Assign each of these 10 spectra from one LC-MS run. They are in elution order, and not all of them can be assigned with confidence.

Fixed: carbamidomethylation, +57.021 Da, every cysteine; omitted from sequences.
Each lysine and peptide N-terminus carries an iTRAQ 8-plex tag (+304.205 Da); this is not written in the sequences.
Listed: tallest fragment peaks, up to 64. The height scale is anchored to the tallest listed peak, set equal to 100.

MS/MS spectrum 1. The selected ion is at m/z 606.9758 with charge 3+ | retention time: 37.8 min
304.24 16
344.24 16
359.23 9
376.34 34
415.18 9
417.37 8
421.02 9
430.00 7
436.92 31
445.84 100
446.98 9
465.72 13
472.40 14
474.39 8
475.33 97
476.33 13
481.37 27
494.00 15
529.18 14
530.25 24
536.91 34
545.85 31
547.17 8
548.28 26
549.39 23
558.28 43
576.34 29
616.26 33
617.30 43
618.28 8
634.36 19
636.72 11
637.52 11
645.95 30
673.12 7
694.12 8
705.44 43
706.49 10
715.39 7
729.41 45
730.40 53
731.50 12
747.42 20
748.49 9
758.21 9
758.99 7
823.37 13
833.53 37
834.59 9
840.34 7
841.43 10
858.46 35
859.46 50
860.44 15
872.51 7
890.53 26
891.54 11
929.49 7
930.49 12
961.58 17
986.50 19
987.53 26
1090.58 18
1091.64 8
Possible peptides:
* AVTEQGAELS[Dehydrated]NEER (prob. 40%)
* AVTEQGAE[Dehydrated]LSNEER (prob. 35%)
* AVTEQGAELSNE[Dehydrated]ER (prob. 10%)
* something else (prob. 15%)
Labelled peaks for the leading candidate: y2 (304.24), y4 (547.17), y5 (616.26), y6 (729.41), y7 (858.46), y7 2+ (430.00), y8 (929.49), y9 (986.50), y9 2+ (494.00), y12 2+ (673.12), b1 (376.34), b2 (475.33), b3 (576.34), b4 (705.44), b5 (833.53), b5 2+ (417.37), b6 (890.53), b7 (961.58), b7 2+ (481.37), b8 (1090.58), b8 2+ (545.85), b11 2+ (694.12), y4-NH3 (530.25), y7-H2O (840.34), y7-NH3 (841.43), b6-H2O (872.51), b7-H2O 2+ (472.40), b8-H2O 2+ (536.91), b2 M+1 (476.33), b4 M+1 (706.49), b5 M+1 (834.59), b6 M+1 (891.54), b8 M+1 (1091.64)

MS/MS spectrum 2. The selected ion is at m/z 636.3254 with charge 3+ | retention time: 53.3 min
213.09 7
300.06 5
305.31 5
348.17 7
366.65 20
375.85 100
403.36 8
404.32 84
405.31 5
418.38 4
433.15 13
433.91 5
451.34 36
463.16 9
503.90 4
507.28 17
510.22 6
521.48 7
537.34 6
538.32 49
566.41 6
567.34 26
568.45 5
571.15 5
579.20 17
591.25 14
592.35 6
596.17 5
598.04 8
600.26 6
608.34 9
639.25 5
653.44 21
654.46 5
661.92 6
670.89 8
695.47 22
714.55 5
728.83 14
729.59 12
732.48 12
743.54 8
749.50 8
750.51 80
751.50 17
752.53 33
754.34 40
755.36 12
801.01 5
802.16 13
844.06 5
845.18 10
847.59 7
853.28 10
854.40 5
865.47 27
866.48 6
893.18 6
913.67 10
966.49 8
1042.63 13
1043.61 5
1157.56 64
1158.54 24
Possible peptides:
* VYQW[Dioxidation]EDPDSK (prob. 90%)
Modifications: dioxidation on W4
Mass error: -1.4 ppm
Explained intensity: 68%
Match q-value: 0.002
Labelled peaks: y1 (451.34), y2 (538.32), y3 (653.44), y4 (750.51), y4 2+ (375.85), y5 (865.47), y5 2+ (433.15), y8 2+ (670.89), y9 2+ (752.53), b1 (404.32), b2 (567.34), b3 (695.47), b5 (1042.63), b6 (1157.56), b6 2+ (579.20), b9 2+ (728.83), y4-H2O (732.48), y8-H2O 2+ (661.92), y9-H2O 2+ (743.54), b1 M+1 (405.31), b2 M+1 (568.45), y3 M+1 (654.46), y4 M+1 (751.50), y5 M+1 (866.48), b5 M+1 (1043.61), b6 M+1 (1158.54)

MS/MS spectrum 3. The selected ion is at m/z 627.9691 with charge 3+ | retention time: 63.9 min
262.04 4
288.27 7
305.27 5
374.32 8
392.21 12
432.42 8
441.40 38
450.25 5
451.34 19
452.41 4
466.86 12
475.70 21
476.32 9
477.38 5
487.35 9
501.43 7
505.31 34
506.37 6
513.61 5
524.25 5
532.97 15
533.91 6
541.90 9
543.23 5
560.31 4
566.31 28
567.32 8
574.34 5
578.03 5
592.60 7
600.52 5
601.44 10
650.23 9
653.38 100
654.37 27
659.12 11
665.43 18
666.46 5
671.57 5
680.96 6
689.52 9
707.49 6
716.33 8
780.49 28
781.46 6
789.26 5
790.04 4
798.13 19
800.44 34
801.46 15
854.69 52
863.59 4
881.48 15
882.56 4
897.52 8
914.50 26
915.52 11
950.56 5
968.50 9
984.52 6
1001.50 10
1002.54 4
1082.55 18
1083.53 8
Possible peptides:
* SICDTSNFSDYIR (prob. 99%)
Modifications: only the fixed ones
Mass error: -1.4 ppm
Explained intensity: 77%
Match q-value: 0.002
Labelled peaks: y2 (288.27), y3 (451.34), y4 (566.31), y5 (653.38), y6 (800.44), y7 (914.50), y8 (1001.50), y8 2+ (501.43), y11 2+ (689.52), b2 (505.31), b3 (665.43), b4 (780.49), b5 (881.48), b5 2+ (441.40), b6 (968.50), b7 (1082.55), b7 2+ (541.90), b9 2+ (659.12), b10 2+ (716.33), b11 2+ (798.13), b12 2+ (854.69), y8-NH3 (984.52), b2-H2O (487.35), b6-H2O (950.56), b7-H2O 2+ (532.97), b10-H2O 2+ (707.49), y3 M+1 (452.41), b2 M+1 (506.37), y4 M+1 (567.32), y5 M+1 (654.37), b3 M+1 (666.46), b4 M+1 (781.46), y6 M+1 (801.46), b5 M+1 (882.56), y7 M+1 (915.52), y8 M+1 (1002.54), b7 M+1 (1083.53)

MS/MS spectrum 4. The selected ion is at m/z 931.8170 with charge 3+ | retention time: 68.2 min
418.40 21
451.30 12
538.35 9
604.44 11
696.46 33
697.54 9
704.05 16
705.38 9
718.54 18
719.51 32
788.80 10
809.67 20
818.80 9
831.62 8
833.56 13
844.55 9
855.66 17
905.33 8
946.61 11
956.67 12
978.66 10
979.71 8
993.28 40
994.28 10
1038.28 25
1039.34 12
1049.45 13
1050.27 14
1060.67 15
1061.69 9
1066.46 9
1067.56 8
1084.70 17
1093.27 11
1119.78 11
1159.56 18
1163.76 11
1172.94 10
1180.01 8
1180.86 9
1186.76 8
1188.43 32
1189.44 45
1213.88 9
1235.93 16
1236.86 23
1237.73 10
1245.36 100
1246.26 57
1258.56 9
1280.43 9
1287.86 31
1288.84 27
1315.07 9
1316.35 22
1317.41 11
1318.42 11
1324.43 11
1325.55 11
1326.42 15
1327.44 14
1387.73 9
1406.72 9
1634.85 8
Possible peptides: not identified

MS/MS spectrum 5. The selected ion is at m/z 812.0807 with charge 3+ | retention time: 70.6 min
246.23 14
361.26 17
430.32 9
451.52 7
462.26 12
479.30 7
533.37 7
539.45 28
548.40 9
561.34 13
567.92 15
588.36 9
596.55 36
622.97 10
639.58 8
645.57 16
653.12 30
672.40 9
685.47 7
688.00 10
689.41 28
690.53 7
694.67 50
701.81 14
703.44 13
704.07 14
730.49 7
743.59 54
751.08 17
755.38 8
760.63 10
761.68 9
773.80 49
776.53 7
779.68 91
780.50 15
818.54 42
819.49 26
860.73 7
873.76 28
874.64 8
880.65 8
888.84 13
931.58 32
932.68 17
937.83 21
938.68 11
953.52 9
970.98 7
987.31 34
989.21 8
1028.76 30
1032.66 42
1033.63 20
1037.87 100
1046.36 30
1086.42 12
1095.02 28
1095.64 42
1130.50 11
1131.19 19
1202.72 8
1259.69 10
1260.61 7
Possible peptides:
* RFSVT[Phospho]AEGGLTLEQVTDAR (prob. 50%)
* RFS[Phospho]VTAEGGLTLEQVTDAR (prob. 25%)
* something else (prob. 25%)
Labelled peaks for the leading candidate: y2 (246.23), y3 (361.26), y4 (462.26), y5 (561.34), y6 (689.41), y7 (818.54), y8 (931.58), y9 (1032.66), y11 (1202.72), y12 (1259.69), y13 2+ (694.67), y14 2+ (730.49), b7 2+ (588.36), b9 2+ (645.57), b10 2+ (701.81), b13 2+ (873.76), b14 2+ (937.83), b15 2+ (987.31), b16 2+ (1037.87), b17 2+ (1095.02), b18 2+ (1130.50), y6-NH3 (672.40), b4-H2O (776.53), b7-H3PO4 2+ (539.45), b8-H3PO4 2+ (567.92), b9-H3PO4 2+ (596.55), b10-H3PO4 2+ (653.12), b11-H3PO4 2+ (703.44), b11-H2O 2+ (743.59), b14-H3PO4 2+ (888.84), b16-H2O 2+ (1028.76), b17-H3PO4 2+ (1046.36), p-H3PO4 3+ (779.68), y6 M+1 (690.53), y7 M+1 (819.49), y8 M+1 (932.68), y9 M+1 (1033.63), y12 M+1 (1260.61)

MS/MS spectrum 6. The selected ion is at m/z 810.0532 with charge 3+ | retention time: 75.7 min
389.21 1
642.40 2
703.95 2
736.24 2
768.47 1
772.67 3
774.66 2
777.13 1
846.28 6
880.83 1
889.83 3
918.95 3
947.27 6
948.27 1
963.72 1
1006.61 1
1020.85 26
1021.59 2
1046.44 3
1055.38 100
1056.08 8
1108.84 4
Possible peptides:
* ISAEEALQHPYFSDFCP[Oxidation]P (prob. 20%)
* ISAEEALQHPYFSDFCPP[Oxidation] (prob. 20%)
* something else (prob. 60%)
Labelled peaks for the leading candidate: b11 2+ (772.67), b12 2+ (846.28), b13 2+ (889.83), b14 2+ (947.27), b15 2+ (1020.85)

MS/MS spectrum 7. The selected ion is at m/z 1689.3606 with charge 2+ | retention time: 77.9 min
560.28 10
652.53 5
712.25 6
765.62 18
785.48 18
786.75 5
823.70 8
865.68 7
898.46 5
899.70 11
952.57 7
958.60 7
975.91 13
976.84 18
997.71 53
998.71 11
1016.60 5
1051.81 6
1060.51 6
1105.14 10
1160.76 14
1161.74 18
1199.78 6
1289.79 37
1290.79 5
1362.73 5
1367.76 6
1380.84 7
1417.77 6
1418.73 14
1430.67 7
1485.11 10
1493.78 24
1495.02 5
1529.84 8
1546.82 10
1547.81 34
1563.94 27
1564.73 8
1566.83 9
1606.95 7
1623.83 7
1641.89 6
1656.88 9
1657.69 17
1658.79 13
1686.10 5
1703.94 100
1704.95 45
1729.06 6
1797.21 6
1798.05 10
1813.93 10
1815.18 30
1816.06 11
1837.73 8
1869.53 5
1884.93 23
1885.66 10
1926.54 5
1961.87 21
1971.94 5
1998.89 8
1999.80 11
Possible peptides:
* YVW[Dioxidation]LVYEQEQPLNCDEPILSNK (prob. 85%)
* something else (prob. 15%)
Modifications: dioxidation on W3
Mass error: -1.3 ppm
Explained intensity: 57%
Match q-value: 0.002
Labelled peaks: y3 (652.53), y4 (765.62), y6 (975.91), y10 (1493.78), y11 (1606.95), y12 (1703.94), b3 (785.48), b4 (898.46), b5 (997.71), b6 (1160.76), b7 (1289.79), b8 (1417.77), b9 (1546.82), b12 (1884.93), b13 (1998.89), y6-NH3 (958.60), y9-NH3 (1362.73), y12-H2O (1686.10), y13-H2O (1813.93), y13-NH3 (1815.18), b9-NH3 (1529.84), b10-H2O (1656.88), b5 M+1 (998.71), b7 M+1 (1290.79), y12 M+1 (1704.95), y13-NH3 M+1 (1816.06), b13 M+1 (1999.80)

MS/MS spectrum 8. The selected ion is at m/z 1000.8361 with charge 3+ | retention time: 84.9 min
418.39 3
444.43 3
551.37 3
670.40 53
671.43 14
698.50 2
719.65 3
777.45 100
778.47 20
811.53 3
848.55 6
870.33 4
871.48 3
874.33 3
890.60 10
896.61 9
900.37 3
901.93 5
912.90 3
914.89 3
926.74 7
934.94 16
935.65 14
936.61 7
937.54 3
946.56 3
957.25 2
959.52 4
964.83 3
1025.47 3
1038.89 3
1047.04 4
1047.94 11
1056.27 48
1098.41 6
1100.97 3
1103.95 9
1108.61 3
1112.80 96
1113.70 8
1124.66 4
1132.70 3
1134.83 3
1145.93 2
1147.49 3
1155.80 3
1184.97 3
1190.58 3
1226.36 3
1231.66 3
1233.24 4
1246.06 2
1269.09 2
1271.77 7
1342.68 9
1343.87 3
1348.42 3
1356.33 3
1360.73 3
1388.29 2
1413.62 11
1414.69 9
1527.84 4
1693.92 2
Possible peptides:
* LTSLEEFM[Oxidation]AANNNLELIP[Oxidation]ESLCR (prob. 50%)
* something else (prob. 50%)
Labelled peaks: y6 (777.45), y7 (890.60), b1 (418.39), b4 (719.65), b5 (848.55), b7 (1124.66), b8 (1271.77), b11 (1527.84), b14 2+ (934.94), b16 2+ (1056.27), b17 2+ (1112.80), b6-H2O (959.52), b16-H2O 2+ (1047.04), b17-H2O 2+ (1103.95), b9 or y11-NH3 (1342.68), b22 2+ or b10 (1413.62), y6 M+1 (778.47)

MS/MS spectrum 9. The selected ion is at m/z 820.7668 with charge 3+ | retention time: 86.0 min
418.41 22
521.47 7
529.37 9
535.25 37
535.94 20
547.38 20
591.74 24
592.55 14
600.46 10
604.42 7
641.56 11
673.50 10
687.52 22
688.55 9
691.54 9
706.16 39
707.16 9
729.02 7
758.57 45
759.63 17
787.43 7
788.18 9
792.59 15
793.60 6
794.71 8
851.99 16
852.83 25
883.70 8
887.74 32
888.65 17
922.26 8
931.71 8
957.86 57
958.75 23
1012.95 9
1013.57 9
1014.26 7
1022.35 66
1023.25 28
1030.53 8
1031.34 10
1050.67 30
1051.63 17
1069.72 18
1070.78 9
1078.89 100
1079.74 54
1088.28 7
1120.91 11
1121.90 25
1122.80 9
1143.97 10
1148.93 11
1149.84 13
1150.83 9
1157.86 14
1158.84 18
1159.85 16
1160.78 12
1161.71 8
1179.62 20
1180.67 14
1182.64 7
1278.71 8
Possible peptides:
* LEGSEVQLVEYEASAAGLIR with a sodium ion in place of a proton (+21.982 Da); the site is not settled (prob. 90%)
Labelled peaks: y5 (529.37), y6 (600.46), y7 (687.52), y8 (758.57), y10 (1050.67), y11 (1179.62), y12 (1278.71), y18 2+ (957.86), y19 2+ (1022.35), b1 (418.41), b2 (547.38), b3 (604.42), b4 (691.54), b7 (1069.72), b8 (1182.64), b10 2+ (706.16), b11 2+ (787.43), b12 2+ (851.99), b17 2+ (1030.53), b19 2+ (1143.97), b4-H2O (673.50), b14-H2O 2+ (922.26), b13 2+ or y9 (887.74), y7 M+1 (688.55), y8 M+1 (759.63), b7 M+1 (1070.78), y11 M+1 (1180.67)

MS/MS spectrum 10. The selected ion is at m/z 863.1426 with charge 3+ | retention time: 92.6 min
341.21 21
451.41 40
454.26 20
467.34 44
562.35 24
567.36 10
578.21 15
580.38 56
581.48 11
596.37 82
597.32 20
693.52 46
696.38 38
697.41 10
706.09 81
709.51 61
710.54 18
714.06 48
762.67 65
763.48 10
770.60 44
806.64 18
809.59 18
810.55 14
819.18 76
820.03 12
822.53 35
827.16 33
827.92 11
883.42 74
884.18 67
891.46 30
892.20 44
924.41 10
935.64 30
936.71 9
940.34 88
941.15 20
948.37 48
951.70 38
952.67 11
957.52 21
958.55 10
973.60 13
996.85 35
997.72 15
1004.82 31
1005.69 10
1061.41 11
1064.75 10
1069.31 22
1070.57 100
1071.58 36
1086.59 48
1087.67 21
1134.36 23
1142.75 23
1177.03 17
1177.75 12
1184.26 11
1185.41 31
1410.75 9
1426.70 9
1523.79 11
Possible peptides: unassigned

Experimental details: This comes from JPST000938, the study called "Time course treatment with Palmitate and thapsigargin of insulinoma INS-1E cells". The sample was taken from Rattus rattus. The sample: material: INS-1E insulinoma cells; strain: INS-1E. Proteins were subjected to digestion with trypsin. The spectra come from LTQ Orbitrap Velos, and fragmentation was by CID. Fragments were measured at unit resolution, so match them within 0.5 m/z.